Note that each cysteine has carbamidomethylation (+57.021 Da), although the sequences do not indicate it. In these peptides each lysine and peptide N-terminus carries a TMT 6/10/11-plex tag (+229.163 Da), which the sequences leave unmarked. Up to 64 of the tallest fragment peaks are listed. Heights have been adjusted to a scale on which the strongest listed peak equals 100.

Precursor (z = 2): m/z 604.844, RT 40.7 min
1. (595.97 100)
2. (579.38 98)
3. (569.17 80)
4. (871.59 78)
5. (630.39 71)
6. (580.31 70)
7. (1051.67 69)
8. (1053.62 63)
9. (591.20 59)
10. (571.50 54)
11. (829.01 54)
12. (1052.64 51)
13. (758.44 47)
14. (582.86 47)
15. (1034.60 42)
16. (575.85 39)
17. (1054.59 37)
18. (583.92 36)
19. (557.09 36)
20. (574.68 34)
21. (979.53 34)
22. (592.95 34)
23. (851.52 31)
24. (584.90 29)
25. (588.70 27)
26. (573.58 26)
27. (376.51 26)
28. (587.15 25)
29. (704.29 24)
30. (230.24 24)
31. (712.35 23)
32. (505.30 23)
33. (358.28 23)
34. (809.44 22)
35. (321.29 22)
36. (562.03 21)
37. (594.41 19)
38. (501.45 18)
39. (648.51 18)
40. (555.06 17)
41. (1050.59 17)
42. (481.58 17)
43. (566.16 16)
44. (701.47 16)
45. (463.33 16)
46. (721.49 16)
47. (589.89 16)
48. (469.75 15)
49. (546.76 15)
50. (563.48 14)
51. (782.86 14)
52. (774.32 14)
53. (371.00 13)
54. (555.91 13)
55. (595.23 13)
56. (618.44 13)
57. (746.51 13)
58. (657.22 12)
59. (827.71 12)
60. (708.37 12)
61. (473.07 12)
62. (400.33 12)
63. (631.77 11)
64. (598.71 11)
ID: GLTEAGLYR
Confidence: very high
Modified residues: only the fixed ones | Elemental formula: C51[13C]4H90N13[15N]O16 | Monoisotopic mass: 1207.6764 Da | Intensity explained: 26% | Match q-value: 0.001 | From protein: Rac GTPase-activating protein 1 (Racgap1, Q9WVM1) | Organism: Mus musculus | Measured neutral mass: 1207.673 Da | Order not fixed by the main ion series: G1-L2
Labelled peaks: 400.33 [b2]; 501.45 [b3]; 579.38 [y5]; 595.97 [p-H2O^2]; 630.39 [b4]; 701.47 [b5]; 708.37 [y6]; 758.44 [b6]; 809.44 [y7]; 871.59 [b7]; 1034.60 [b8]

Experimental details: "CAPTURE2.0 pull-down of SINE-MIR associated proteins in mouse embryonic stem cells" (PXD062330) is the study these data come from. The material is from Mus musculus. Sample details: strain: embryonic stem cells; material: cells; extract: CAPTURE2.0 biotin pull-down (biotinylated dCas9 with MIR-targeting sgRNAs). Protein cleavage by trypsin. Instrument used: Orbitrap Eclipse. Fragmentation used: CID. MS2 resolution: low (0.5 m/z tolerance).